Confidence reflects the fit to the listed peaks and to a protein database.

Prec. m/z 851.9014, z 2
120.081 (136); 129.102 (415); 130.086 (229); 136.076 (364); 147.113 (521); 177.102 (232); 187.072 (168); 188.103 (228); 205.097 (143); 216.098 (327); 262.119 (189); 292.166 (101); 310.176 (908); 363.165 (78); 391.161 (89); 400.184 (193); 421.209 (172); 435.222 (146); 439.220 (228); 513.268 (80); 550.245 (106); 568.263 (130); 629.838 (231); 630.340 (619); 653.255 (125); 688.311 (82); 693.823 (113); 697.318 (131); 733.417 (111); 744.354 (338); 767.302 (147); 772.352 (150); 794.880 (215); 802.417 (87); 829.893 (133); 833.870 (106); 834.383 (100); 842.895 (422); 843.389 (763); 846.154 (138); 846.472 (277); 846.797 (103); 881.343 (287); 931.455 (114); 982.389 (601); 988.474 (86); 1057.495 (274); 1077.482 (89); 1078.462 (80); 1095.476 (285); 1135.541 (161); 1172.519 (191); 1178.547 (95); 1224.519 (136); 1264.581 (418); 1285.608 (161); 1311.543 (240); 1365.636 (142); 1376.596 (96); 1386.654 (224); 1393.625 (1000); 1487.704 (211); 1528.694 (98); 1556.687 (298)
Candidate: NTTTLDREGFEEYK [99%]
Mods: none | Monoisotopic mass: 1701.7846 Da | Error: +2.1 ppm | Backbone bonds with an ion: 12 of 13 | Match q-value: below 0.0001 | Protein: UspA domain-containing protein (Celly_3058, F0RDD3) | Organism: Cellulophaga lytica
Marked peaks:
120.081 (136) immonium F; 129.102 (415) y1-H2O+; 130.086 (229) y1-NH3+; 136.076 (364) immonium Y; 147.113 (521) y1+; 177.102 (232) internal GF-CO; 187.072 (168) internal EG; 188.103 (228) a2+; 205.097 (143) internal GF; 216.098 (327) b2+; 262.119 (189) none; 292.166 (101) y2-H2O+; 310.176 (908) y2+; 363.165 (78) none; 391.161 (89) none; 400.184 (193) b4-H2O+; 421.209 (172) y3-H2O+; 435.222 (146) none; 439.220 (228) y3+; 513.268 (80) b5-H2O+; 550.245 (106) none; 568.263 (130) y4+; 629.838 (231) none; 630.340 (619) none; 653.255 (125) none; 688.311 (82) b12-H2O++; 693.823 (113) none; 697.318 (131) b12++; 733.417 (111) none; 744.354 (338) y12++; 767.302 (147) none; 772.352 (150) y6+; 794.880 (215) y13++; 802.417 (87) none; 829.893 (133) none; 833.870 (106) none; 834.383 (100) none; 842.895 (422) precursor-H2O++; 843.389 (763) precursor-NH3++; 846.154 (138) none; 846.472 (277) none; 846.797 (103) none; 881.343 (287) none; 931.455 (114) b8+; 982.389 (601) none; 988.474 (86) b9+; 1057.495 (274) y8+; 1077.482 (89) none; 1078.462 (80) none; 1095.476 (285) none; 1135.541 (161) b10+; 1172.519 (191) y9+; 1178.547 (95) none; 1224.519 (136) none; 1264.581 (418) b11+; 1285.608 (161) y10+; 1311.543 (240) none; 1365.636 (142) a12+; 1376.596 (96) b12-NH3+; 1386.654 (224) y11+; 1393.625 (1000) b12+; 1487.704 (211) y12+; 1528.694 (98) a13+; 1556.687 (298) b13+

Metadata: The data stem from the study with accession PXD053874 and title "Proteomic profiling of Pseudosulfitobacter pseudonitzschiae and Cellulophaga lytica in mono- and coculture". Species in the dataset: Cellulophaga lytica and Pseudosulfitobacter pseudonitzschiae. Recorded for this sample: material: cells from agar colonies; medium: RMAR agar (1.2% agar). Proteins were subjected to digestion with trypsin. Fragment spectra were generated by HCD and measured on Orbitrap Exploris 480.